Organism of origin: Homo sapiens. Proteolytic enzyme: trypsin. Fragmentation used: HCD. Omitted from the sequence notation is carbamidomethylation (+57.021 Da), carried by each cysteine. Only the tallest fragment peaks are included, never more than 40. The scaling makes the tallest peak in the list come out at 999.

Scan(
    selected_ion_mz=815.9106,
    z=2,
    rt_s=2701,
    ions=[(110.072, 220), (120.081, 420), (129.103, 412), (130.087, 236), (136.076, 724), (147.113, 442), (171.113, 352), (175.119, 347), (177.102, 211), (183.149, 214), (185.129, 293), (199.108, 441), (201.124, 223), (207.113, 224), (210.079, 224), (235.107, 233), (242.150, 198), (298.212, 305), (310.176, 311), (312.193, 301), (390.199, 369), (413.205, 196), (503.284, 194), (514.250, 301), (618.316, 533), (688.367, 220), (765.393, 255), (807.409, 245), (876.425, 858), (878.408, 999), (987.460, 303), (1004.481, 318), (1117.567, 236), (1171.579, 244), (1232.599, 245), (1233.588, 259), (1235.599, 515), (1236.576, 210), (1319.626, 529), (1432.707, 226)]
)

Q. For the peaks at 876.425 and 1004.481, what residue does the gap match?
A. The residue mass of glutamine (Q) is 128.059, which matches the gap of 128.056.

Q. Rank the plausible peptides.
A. TPLSDLQGMNALNEK - confident

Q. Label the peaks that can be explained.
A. 129.103 [y1-H2O], 130.087 [y1-NH3], 147.113 [y1], 171.113 [a2], 185.129 [internal-AL], 199.108 [b2], 201.124 [internal-LS], 242.150 [internal-LQ], 312.193 [b3], 390.199 [y3], 413.205 [internal-PLSD], 503.284 [y4], 514.250 [b5], 688.367 [y6], 765.393 [y14++], 876.425 [y8], 987.460 [y9-NH3], 1004.481 [y9], 1117.567 [y10], 1232.599 [y11], 1319.626 [y12], 1432.707 [y13]

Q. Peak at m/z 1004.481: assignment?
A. The signal at m/z 1004.481 is annotated y9: the last 9 residues (QGMNALNEK), charge 1+.

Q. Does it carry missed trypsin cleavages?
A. None.